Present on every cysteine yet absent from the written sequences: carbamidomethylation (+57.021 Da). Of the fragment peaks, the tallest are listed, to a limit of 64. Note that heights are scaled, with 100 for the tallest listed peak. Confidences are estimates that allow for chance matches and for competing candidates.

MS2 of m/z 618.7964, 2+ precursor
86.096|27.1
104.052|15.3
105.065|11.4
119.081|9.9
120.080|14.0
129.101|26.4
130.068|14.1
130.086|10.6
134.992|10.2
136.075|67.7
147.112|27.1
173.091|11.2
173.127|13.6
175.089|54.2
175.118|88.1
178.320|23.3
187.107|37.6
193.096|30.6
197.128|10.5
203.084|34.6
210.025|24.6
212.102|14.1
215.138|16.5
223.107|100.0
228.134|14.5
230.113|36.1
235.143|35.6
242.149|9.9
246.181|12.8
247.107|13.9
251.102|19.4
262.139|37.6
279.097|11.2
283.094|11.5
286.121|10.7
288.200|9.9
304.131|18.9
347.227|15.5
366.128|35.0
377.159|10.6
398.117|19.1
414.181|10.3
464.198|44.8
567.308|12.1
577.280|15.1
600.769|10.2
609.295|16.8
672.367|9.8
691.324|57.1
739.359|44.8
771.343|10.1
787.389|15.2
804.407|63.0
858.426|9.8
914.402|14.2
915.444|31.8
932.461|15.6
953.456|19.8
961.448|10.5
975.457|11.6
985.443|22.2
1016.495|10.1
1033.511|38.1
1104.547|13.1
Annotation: 147.11 (y1), 262.14 (y2), 464.20 (y4), 577.28 (y5), 691.32 (y6), 804.41 (y7), 932.46 (y8), 1033.51 (y9), 1104.55 (y10), 203.08 (b2), 304.13 (b3), 129.10 (y1-H2O), 130.09 (y1-NH3), 915.44 (y8-NH3), 286.12 (b3-H2O), 414.18 (b4-H2O), 175.09 (a2), 609.30 (parent-H2O^2+), 86.10 (imm(L/I)), 104.05 (imm(M))
Leading candidate: MATQINISDDK as its M+1 isotope 0.99
Theoretical neutral mass: 1234.5864 Da | Explained intensity: 37% | Backbone bonds with an ion: 9 of 10 | Protein: histidine kinase (MMP1303, Q6LXP6) | Position in protein: 381-391 | Measured neutral mass: 1235.578 Da (M+1 peak) | Order not shown by the fragments: S8-D9

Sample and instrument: Taxon: Methanococcus maripaludis. Strep-tagged bait proteins purified on Strep-Tactin resin; bait-containing fractions combined and processed (some as gel bands); LC-MS/MS on Orbitrap Fusion Lumos. Sample details: material: Strep-Tactin affinity-purified protein complexes. The proteins underwent trypsin digestion. Acquired on Orbitrap Fusion Lumos.